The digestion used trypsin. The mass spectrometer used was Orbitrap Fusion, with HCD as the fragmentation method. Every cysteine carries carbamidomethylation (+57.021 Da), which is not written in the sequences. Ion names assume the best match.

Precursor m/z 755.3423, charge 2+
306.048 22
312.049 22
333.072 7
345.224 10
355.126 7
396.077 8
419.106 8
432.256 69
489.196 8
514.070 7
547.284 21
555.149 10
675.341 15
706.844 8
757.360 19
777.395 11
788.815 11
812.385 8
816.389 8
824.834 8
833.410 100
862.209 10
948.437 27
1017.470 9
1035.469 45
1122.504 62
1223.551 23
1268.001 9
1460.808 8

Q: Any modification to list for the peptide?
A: Negative.

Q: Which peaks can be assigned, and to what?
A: [(345.22, "y3+"), (432.26, "y4+"), (547.28, "y5+"), (675.34, "y6+"), (833.41, "y8+"), (948.44, "y9+"), (1035.47, "y10+"), (1122.50, "y11+"), (1223.55, "y12+"), (816.39, "y8-NH3+")]

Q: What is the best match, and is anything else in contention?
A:
1. ATNTSSDGTQDSIGR [0.99]